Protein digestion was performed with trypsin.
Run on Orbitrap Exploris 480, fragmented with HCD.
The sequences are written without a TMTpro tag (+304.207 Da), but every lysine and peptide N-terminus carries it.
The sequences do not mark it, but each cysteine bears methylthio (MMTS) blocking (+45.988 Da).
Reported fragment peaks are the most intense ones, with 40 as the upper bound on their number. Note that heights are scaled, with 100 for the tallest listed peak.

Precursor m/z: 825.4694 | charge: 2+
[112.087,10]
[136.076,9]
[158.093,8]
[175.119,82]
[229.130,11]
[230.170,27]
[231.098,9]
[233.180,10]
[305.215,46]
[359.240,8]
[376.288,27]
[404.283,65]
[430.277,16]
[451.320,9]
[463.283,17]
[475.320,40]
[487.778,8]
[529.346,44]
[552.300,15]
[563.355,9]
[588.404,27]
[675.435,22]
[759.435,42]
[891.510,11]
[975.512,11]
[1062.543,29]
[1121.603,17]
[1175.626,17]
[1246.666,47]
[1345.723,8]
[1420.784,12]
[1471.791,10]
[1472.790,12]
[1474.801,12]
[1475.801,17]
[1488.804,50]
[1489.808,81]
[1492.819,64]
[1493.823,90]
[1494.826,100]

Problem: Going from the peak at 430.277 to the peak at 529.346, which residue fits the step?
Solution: The gap equals 99.069 and corresponds to valine (V), which has a residue mass of 99.068.

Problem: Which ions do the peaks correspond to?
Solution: y1 = 175.119, b1 = 404.283, y12 = 1246.666, tag ion = 305.215, y5 = 529.346, y7 = 759.435, b2 = 475.320, y10 = 1062.543, b3 = 588.404, a1 = 376.288, b4 = 675.435, y11 = 1175.626, b8 = 1121.603, y4 = 430.277, y9 = 975.512, y2-NH3 = 229.130, b6 = 891.510, Imm-R-NH3 = 112.087, internal ET = 231.098, y3 = 359.240, y1-NH3 = 158.093

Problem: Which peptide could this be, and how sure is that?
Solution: VALSSETEVALAR
Estimated probability: 0.99

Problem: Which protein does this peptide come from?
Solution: Microtubule-associated protein 4 (MAP4, P27816), residues 436 to 448.